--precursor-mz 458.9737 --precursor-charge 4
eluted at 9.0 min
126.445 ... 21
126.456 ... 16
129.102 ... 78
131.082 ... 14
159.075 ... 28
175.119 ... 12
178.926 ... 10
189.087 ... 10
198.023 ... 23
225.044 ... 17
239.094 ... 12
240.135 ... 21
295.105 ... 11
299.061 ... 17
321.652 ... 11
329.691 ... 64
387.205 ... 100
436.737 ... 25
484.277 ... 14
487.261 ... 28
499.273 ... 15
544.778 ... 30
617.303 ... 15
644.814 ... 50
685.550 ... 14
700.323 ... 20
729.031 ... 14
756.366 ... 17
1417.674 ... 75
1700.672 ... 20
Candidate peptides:
- ASEKEAEDTVDAAGQRR [99%]
Monoisotopic mass: 1831.8660 Da | Explained intensity: 60% | Bonds covered: 9 of 16 | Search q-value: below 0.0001 | From protein: Calcineurin-like phosphoesterase domain-containing protein (SMACR_09059, A0A8S9A5J9) | Position in protein: 230-246 | Species: Sordaria macrospora | Order not fixed by the main ion series: A1-S2, E3-K4, A6-E7, A12-R16
Annotated peaks:
126.445 ... 21 <none>
126.456 ... 16 <none>
129.102 ... 78 <none>
131.082 ... 14 <a2>
159.075 ... 28 <b2>
175.119 ... 12 <y1>
178.926 ... 10 <none>
189.087 ... 10 <none>
198.023 ... 23 <none>
225.044 ... 17 <none>
239.094 ... 12 <none>
240.135 ... 21 <none>
295.105 ... 11 <none>
299.061 ... 17 <none>
321.652 ... 11 <none>
329.691 ... 64 <y6^2+>
387.205 ... 100 <y7^2+>
436.737 ... 25 <y8^2+>
484.277 ... 14 <none>
487.261 ... 28 <y9^2+>
499.273 ... 15 <y4-17>
544.778 ... 30 <y10^2+>
617.303 ... 15 <none>
644.814 ... 50 <y12^2+>
685.550 ... 14 <none>
700.323 ... 20 <y13-18^2+>
729.031 ... 14 <none>
756.366 ... 17 <y7-17>
1417.674 ... 75 <y13>
1700.672 ... 20 <none>

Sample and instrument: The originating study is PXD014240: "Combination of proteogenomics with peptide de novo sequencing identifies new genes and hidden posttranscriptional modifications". Sample species: Sordaria macrospora. Conditions of this sample: strain: R19027 (wild type); genotype: wild type; genome: PRJNA391581; material: mycelium; time: 7 days; medium: BMM liquid medium; method: trypsin digestion, pH 8. Proteins were cut into peptides with trypsin.